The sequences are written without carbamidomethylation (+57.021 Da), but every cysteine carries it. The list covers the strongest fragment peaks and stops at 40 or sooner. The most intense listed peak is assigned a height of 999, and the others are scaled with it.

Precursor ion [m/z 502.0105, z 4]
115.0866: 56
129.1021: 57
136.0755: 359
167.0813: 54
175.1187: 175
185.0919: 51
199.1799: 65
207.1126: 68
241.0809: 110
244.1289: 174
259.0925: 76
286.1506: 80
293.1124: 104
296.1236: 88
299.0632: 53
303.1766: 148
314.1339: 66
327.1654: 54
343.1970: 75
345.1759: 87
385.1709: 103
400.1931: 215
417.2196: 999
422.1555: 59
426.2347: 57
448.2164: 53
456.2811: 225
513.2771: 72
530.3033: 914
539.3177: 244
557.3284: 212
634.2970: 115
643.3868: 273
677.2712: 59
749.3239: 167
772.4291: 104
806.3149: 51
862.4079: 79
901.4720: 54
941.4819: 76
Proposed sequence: KDVLTPSEAYEELLNQR
How sure: 0.99
Modified residues: none
Formula: C87H141N23O31
Calculated mass: 2004.0164 Da
Share of listed intensity explained: 82%
Cleavages seen: 11 of 16
Protein match: Centrosome and spindle pole-associated protein 1 (CSPP1, Q1MSJ5)
Measured neutral mass: 2004.013 Da
What each peak is:
- Imm-Y, 136.0755
- int. PS-H2O, 167.0813
- y1, 175.1187
- int. PS, 185.0919
- int. EE-H2O, 241.0809
- b2, 244.1289
- int. EE, 259.0925
- y2-NH3, 286.1506
- int. YE, 293.1124
- int. PSE-H2O, 296.1236
- y2, 303.1766
- int. PSE, 314.1339
- b3, 343.1970
- int. PSEA, 385.1709
- y3-NH3, 400.1931
- y3, 417.2196
- int. YEE, 422.1555
- b4, 456.2811
- y4-NH3, 513.2771
- y4, 530.3033
- b5-H2O, 539.3177
- b5, 557.3284
- y5, 643.3868
- y6, 772.4291
- y7, 901.4720

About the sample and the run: Sample from Homo sapiens. The sample was digested using trypsin. Fragmentation | HCD.